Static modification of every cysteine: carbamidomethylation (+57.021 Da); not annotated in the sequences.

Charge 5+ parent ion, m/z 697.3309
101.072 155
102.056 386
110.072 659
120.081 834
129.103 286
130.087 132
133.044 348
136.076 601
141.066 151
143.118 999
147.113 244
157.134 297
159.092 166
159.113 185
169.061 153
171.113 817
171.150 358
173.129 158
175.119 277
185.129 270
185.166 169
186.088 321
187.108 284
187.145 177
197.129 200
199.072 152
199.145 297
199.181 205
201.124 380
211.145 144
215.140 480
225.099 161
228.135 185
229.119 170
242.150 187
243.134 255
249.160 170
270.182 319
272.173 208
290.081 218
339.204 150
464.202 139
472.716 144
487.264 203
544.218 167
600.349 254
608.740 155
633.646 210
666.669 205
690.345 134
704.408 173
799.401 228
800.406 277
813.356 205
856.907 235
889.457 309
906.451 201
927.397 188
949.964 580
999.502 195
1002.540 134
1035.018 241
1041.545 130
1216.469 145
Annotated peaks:
imm E	102.056
imm H	110.072
imm F	120.081
imm C(cam)	133.044
int VA-28	143.118
int LA-28	157.134
imm W	159.092
int VS-28	159.113
b2-17	169.061
int VA	171.113
int VV-28	171.150
y1	175.119
int LA	185.129
b2	186.088
int VS	187.108
int VV	199.145
int EV-28	201.124
int SH	225.099
int IN	228.135
int EV	229.119
int VVA	270.182
y2	272.173
int CE	290.081
b8^2	464.202
y4	487.264
b9^2	544.218
y5	600.349
b10^2	608.740
y16^3	633.646
y17^3	666.669
y18^3	690.345
y13^2	799.401
y6-18	800.406
b7	813.356
y14^2	856.907
y7	889.457
y15^2	906.451
b8	927.397
y16^2	949.964
y17^2	999.502
y8	1002.540
y18^2	1035.018
b10	1216.469
Match: ANEFHDVNCEVVAVSVDSHFSHLAW(diox)INTPR (90%)
Error: +2.1 ppm
Matched intensity: 74%
Bond coverage: 17 of 29
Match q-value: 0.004
Source protein: Thioredoxin-dependent peroxide reductase, mitochondrial (PRDX3, P30048)
Residues: 119-148
Taxon: Homo sapiens
Stretches of unproven order: A1-N2, E3-V7, S18-H22, A24-W25, N27-T28

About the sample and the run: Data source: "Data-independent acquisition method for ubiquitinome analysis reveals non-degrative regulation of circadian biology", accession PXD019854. Organism: Homo sapiens. Experimental condition: strain: U2OS; material: cells; treatment: MG132 (proteasome inhibitor); dose: 10 µM; time: 4 h; medium: DMEM with 10% fetal bovine serum; extract: diGly (K-ε-GG) antibody enrichment; fraction: pool P1. The digestion used trypsin. The peptide ions were fragmented by HCD; the mass spectrometer was Q Exactive.